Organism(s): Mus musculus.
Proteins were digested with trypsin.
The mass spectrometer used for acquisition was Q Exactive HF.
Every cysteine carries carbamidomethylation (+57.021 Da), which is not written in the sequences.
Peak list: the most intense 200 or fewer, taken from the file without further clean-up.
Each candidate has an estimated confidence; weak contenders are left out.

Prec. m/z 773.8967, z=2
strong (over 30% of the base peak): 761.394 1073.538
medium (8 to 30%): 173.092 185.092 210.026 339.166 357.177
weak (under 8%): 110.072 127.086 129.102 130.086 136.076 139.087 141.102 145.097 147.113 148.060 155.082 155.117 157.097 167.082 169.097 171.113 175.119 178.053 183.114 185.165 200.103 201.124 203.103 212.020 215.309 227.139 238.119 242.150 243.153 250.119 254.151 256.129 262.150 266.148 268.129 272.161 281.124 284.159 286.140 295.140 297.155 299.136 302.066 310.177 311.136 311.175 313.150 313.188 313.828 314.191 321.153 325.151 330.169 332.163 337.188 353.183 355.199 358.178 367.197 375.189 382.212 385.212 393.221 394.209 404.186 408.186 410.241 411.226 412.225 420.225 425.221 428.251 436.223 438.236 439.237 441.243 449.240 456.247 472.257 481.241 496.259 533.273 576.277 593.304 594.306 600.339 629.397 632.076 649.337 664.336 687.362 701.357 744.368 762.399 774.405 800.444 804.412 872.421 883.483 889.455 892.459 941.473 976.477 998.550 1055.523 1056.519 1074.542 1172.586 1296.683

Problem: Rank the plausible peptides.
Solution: ATTTVPSQPAPAYSR - 99%

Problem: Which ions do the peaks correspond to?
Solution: 175.12 is y1, 262.15 is y2, 425.22 is y3, 496.26 is y4, 593.30 is y5, 664.34 is y6, 761.39 is y7, 889.46 is y8, 976.48 is y9, 1073.54 is y10, 1172.59 is y11, 173.09 is b2, 375.19 is b4, 408.19 is y3-17, 576.28 is y5-17, 744.37 is y7-17, 872.42 is y8-17, 436.22 is y8-18^2, 1055.52 is y10-18, 1056.52 is y10-17, 155.08 is b2-18, 256.13 is b3-18, 357.18 is b4-18, 456.25 is b5-18, 145.10 is a2, 141.10 is int(PA-28), 157.10 is int(PS-28), 167.08 is int(PS-18), 169.10 is int(PA), 183.11 is int(TV-18), 185.09 is int(PS), 201.12 is int(TV), 203.10 is int(TT), 266.15 is int(PAP), 284.16 is int(VPS), 295.14 is int(PSQ-18), 297.16 is int(QPA), 313.15 is int(PSQ), 332.16 is int(PAY), 337.19 is int(PAPA), 394.21 is int(QPAP), 481.24 is int(PSQPA), 136.08 is Imm-Y, 358.18 is b4-18 M+1, 594.31 is y5 M+1, 762.40 is y7 M+1, 1074.54 is y10 M+1

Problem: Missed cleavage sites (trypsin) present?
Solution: No missed sites.